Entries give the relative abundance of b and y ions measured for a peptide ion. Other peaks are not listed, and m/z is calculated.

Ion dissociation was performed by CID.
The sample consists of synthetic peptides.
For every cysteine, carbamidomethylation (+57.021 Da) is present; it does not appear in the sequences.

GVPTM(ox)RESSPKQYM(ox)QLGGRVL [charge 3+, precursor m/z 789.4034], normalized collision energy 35
231.170 0.008 "y2"
251.161 0.004 "y5²⁺"
254.150 0.014 "b3"
355.198 0.016 "b4"
387.271 0.018 "y3"
394.192 0.009 "b7²⁺"
444.293 0.051 "y4"
445.250 0.025 "y8²⁺"
481.224 0.010 "b9²⁺"
501.314 0.395 "y5"
502.233 0.110 "b5"
526.781 0.012 "y9²⁺"
614.398 0.221 "y6"
654.858 0.063 "y11²⁺"
657.827 0.441 "b12²⁺"
658.334 0.441 "b6"
703.385 0.468 "y12²⁺"
739.359 0.193 "b13²⁺"
742.457 0.280 "y7"
746.901 1.000 "y13²⁺"
787.377 0.001 "b7"
812.877 0.056 "b14²⁺"
854.938 0.028 "y15²⁺"
874.409 0.057 "b8"
876.906 0.063 "b15²⁺"
889.492 0.319 "y8"
932.989 0.028 "y16²⁺"
933.448 0.173 "b16²⁺"
961.441 0.293 "b9"
990.469 0.052 "b18²⁺"
1006.506 0.027 "y17²⁺"
1052.556 0.356 "y9"
1057.030 0.056 "y18²⁺"
1058.494 0.062 "b10"
1068.520 0.020 "b19²⁺"
1105.556 0.583 "y19²⁺"
1118.054 0.062 "b20²⁺"
1180.614 0.228 "y10"
1186.589 0.129 "b11"
1308.709 0.015 "y11"
1314.647 0.012 "b12"
1405.762 0.018 "y12"
1477.710 0.003 "b13"
1492.794 0.002 "y13"
1579.826 0.001 "y14"

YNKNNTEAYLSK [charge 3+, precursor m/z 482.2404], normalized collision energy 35
136.074 0.044 "imm(Y)"
147.113 0.029 "y1"
234.145 0.090 "y2"
255.650 0.019 "y4²⁺"
278.114 0.190 "b2"
291.168 0.022 "y5²⁺"
317.651 0.035 "b5²⁺"
347.229 0.134 "y3"
355.690 0.013 "y6²⁺"
368.175 0.267 "b6²⁺"
406.208 0.197 "b3"
406.213 0.197 "y7²⁺"
432.696 0.237 "b7²⁺"
463.235 0.015 "y8²⁺"
468.215 0.098 "b8²⁺"
510.292 0.303 "y4"
520.251 0.029 "b4"
520.256 0.029 "y9²⁺"
549.746 0.031 "b9²⁺"
581.329 1.000 "y5"
584.304 0.859 "y10²⁺"
606.288 0.018 "b10²⁺"
634.294 0.085 "b5"
641.325 0.691 "y11²⁺"
649.804 0.036 "b11²⁺"
710.372 0.708 "y6"
735.342 0.035 "b6"
811.420 0.050 "y7"
864.385 0.016 "b7"
925.463 0.003 "y8"
935.422 0.001 "b8"
1039.505 0.009 "y9"
1098.485 0.003 "b9"

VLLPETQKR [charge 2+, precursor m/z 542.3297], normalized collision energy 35
175.119 0.013 "y1"
213.160 0.245 "b2"
266.664 0.001 "y4²⁺"
303.214 0.009 "y2"
326.244 0.071 "b3"
331.185 0.008 "y5²⁺"
379.711 0.567 "y6²⁺"
423.297 0.004 "b4"
431.272 0.012 "y3"
436.253 0.684 "y7²⁺"
455.274 0.002 "b8²⁺"
492.795 0.055 "y8²⁺"
532.320 0.103 "y4"
552.339 0.003 "b5"
653.387 0.003 "b6"
661.363 0.041 "y5"
758.416 1.000 "y6"
781.445 0.005 "b7"
871.500 0.141 "y7"
909.540 0.007 "b8"
984.584 0.004 "y8"